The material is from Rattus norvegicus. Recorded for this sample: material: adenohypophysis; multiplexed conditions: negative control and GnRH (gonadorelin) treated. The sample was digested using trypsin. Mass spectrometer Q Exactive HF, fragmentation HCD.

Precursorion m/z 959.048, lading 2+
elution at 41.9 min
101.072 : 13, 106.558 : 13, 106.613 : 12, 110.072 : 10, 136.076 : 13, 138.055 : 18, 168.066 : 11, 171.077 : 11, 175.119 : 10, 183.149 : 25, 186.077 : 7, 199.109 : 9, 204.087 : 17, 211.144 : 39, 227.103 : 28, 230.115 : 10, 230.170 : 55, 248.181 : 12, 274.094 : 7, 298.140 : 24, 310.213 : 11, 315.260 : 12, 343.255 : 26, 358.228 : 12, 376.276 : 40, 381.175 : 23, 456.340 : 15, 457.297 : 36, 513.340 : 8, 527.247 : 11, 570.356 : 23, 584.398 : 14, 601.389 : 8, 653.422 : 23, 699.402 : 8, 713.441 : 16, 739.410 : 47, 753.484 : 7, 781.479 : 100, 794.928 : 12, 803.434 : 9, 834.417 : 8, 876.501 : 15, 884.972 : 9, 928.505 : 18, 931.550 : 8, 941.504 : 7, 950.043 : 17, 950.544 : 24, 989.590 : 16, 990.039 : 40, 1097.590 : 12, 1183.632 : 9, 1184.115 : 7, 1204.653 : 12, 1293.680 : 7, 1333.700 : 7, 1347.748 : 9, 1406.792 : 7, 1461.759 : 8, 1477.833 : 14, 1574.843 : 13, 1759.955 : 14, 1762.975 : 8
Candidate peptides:
1) [+229.1629]-ILQEYITQEGHK[+229.1629] - 99%
Modifications: a TMT 6/10/11-plex tag on the N-terminus and a TMT 6/10/11-plex tag on K12
Elemental formula: C81[13C]8H143N19[15N]2O25
Explained intensity: 36%
Organism: Rattus norvegicus
Observed mass: 1916.081 Da
Order taken from the database: T7-Q8
Explained peaks: 101.072 imm. Q, 110.072 imm. H, 136.076 imm. Y, 230.170 whole tag, 315.260 a1, 343.255 b1, 376.276 y1, 456.340 b2, 513.340 y2, 570.356 y3, 584.398 b3, 699.402 y4, 713.441 b4, 876.501 b5, 928.505 y6, 950.043 p-H2O++, 950.544 p-NH3++, 989.590 b6, 1204.653 y8, 1333.700 y9, 1347.748 b9, 1461.759 y10, 1574.843 y11